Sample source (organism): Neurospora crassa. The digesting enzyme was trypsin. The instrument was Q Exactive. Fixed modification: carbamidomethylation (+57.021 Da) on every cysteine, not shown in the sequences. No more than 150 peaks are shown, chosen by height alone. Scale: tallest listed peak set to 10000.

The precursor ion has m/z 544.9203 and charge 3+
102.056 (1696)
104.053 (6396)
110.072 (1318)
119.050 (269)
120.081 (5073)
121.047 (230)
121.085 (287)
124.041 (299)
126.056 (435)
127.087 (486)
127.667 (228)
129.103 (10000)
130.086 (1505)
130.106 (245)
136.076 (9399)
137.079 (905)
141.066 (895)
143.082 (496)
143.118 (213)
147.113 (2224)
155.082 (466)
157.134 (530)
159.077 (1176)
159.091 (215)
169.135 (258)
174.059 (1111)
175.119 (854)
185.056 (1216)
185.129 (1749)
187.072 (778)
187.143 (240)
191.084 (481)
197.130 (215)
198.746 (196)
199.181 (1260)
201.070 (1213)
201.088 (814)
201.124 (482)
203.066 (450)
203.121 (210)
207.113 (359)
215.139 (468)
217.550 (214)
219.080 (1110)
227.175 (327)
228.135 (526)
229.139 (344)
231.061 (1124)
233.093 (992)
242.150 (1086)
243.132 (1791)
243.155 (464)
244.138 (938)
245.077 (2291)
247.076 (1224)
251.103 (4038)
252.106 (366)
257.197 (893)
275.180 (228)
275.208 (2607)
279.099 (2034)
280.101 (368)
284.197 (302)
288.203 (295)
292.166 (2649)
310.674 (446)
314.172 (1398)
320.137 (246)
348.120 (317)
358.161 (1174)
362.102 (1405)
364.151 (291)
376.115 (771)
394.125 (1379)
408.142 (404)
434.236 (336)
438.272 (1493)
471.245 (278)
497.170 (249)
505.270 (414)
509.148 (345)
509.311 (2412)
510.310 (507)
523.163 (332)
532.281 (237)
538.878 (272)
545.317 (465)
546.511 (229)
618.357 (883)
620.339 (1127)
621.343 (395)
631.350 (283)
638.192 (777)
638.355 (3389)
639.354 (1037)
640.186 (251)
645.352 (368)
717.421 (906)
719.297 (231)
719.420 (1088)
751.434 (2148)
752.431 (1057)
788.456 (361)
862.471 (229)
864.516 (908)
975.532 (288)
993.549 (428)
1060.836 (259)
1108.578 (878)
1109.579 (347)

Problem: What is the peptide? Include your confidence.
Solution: MDDYDELIEAYKK (prob. 99%)

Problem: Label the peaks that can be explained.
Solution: 102.056: immonium E, 104.053: immonium M, 129.103: y1-18, 130.086: y1-17, 130.106: y1-18 M+1, 136.076: immonium Y, 137.079: immonium Y M+1, 147.113: y1, 219.080: a2, 247.076: b2, 257.197: y2-18, 275.208: y2, 310.674: y5-18^2+, 314.172: int(IEA), 358.161: int(DEL), 362.102: b3, 364.151: int(EAY), 394.125: int(DDY), 408.142: int(YDE), 438.272: y3, 471.245: int(DELI), 509.148: int(DDYD), 509.311: y4, 510.310: y4 M+1, 620.339: y5-18, 621.343: y5-18 M+1, 638.355: y5, 639.354: y5 M+1, 640.186: b5, 751.434: y6, 752.431: y6 M+1, 864.516: y7, 975.532: y8-18, 993.549: y8, 1108.578: y9, 1109.579: y9 M+1

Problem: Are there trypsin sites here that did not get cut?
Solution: Uncut after K12; total 1.